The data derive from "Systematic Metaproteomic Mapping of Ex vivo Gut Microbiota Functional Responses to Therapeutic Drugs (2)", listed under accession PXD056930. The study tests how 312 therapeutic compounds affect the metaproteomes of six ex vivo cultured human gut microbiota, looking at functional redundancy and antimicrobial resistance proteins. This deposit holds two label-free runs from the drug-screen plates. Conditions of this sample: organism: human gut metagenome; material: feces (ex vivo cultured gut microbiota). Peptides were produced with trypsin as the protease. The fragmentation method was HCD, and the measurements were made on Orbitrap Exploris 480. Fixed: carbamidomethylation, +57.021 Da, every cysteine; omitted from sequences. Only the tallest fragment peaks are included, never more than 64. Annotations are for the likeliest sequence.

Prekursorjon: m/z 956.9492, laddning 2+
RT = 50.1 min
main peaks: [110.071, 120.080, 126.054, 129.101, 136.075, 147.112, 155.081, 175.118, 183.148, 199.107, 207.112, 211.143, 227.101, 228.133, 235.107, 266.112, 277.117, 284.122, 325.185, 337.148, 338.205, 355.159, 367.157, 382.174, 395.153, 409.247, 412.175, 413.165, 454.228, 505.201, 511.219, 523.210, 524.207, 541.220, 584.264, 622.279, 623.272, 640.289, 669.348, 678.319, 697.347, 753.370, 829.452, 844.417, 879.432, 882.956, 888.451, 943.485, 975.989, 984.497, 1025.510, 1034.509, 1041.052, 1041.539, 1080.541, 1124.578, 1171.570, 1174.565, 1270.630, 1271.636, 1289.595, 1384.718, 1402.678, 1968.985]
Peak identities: 147.112 (y1 +K) | 829.452 (y8) | 1174.565 (y11 +SEE) | 1289.595 (y12 +D) | 1402.678 (y13 +I) | 235.107 (b2 +SF) | 382.174 (b3 +F) | 511.219 (b4 +E) | 129.101 (y1-H2O) | 207.112 (a2) | 120.080 (immonium F)
Match: SFFEIDSEEGPWATGLK
Reliability: highly likely, 90%
Modifications: none | Formula: C88H125N19O29 | Monoisotopic mass: 1911.8891 Da | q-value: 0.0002 | Measured neutral mass: 1911.884 Da